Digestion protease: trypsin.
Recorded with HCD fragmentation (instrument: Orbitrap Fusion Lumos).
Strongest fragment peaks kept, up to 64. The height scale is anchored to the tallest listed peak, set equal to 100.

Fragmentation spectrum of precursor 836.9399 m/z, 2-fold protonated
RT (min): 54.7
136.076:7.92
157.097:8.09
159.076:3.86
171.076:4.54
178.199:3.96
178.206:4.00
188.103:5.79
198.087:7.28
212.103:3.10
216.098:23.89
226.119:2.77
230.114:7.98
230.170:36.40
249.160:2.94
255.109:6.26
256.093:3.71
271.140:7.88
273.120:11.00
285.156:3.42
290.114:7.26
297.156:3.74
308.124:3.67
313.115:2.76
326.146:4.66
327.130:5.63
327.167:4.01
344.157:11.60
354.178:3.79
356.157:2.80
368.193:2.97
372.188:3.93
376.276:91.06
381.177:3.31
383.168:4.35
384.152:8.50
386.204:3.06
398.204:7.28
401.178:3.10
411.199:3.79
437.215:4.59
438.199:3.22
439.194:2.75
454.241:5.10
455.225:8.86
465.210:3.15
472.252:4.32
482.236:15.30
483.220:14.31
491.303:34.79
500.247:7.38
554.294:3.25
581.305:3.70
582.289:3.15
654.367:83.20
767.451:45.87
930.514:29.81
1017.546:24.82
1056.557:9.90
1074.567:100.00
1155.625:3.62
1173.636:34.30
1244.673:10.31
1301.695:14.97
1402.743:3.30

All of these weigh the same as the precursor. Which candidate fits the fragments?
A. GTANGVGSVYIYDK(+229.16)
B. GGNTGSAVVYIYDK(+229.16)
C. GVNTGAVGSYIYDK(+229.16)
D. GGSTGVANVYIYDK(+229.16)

Which one? C, GVNTGAVGSYIYDK(+229.16). Totals of matched b and y ions: 11 for A, 5 for B, 15 for C and 5 for D.

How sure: 99%
Ion assignments:
- 1074.567: y7+
- 376.276: y1+
- 654.367: y3+
- 767.451: y4+
- 230.170: intact tag
- 491.303: y2+
- 1173.636: y8+
- 930.514: y5+
- 1017.546: y6+
- 216.098: internal NT
- 482.236: b6-H2O+
- 1301.695: y10+
- 483.220: b6-NH3+
- 344.157: internal NTGA
- 273.120: internal NTG
- 1244.673: y9+
- 1056.557: y7-H2O+
- 157.097: b2+
- 230.114: internal TGA
- 136.076: immonium Y
- 271.140: b3+
- 500.247: b6+
- 198.087: internal NT-H2O
- 290.114: internal GSY-H2O
- 255.109: internal NTG-H2O
- 188.103: internal NT-CO
- 472.252: a6+
- 372.188: b4+
- 159.076: internal TG
- 354.178: b4-H2O+
- 411.199: b5-H2O+
- 581.305: b7-H2O+
- 308.124: internal GSY
- 1155.625: y8-H2O+
- 285.156: internal GAVG
- 1402.743: y11+
- 582.289: b7-NH3+
- 212.103: internal TGA-H2O